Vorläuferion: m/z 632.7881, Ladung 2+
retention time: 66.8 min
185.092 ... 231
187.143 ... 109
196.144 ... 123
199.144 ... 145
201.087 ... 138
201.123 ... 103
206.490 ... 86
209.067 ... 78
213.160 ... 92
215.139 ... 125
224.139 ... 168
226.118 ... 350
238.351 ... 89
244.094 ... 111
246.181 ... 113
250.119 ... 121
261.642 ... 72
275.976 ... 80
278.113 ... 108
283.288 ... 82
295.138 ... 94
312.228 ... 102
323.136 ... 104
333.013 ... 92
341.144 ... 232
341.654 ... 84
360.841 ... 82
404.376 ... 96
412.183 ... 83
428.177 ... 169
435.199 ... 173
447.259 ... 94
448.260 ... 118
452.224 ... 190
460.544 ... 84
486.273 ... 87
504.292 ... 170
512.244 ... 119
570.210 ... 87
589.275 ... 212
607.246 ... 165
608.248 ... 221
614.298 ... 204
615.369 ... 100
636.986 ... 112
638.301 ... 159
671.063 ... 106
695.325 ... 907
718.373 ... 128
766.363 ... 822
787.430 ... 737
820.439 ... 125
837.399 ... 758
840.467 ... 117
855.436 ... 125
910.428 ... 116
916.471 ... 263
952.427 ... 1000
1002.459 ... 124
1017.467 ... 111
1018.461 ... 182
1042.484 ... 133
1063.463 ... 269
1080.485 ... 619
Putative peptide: SPQDAAGWYNR, 0.99
Theoretical neutral mass: 1263.5632 Da | Precursor mass error: -1.3 ppm | Share of listed intensity explained: 52% | Bond coverage: 8 of 10 | From protein: TPR domain protein (CT2075, Q8KAT0) | Residues whose order the peaks leave open: Y9-R11
Matched peaks: 185.092 [b2]; 226.118 [int PQ]; 244.094 [int QD]; 250.119 [int YN-CO]; 278.113 [int YN]; 295.138 [b3-H2O]; 341.144 [int PQD]; 412.183 [int PQDA]; 428.177 [b4]; 435.199 [y3-NH3]; 452.224 [y3]; 589.275 [y10^2]; 638.301 [y4]; 695.325 [y5]; 766.363 [y6]; 837.399 [y7]; 952.427 [y8]; 1063.463 [y9-NH3]; 1080.485 [y9]

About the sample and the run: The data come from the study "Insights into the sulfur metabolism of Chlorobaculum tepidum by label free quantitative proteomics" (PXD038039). Sample source (organism): Chlorobaculum tepidum TLS. Sample conditions: material: whole cell lysate; time: 40 hours post incubation. The protein sample was treated with trypsin for digestion. Peptide fragmentation: HCD.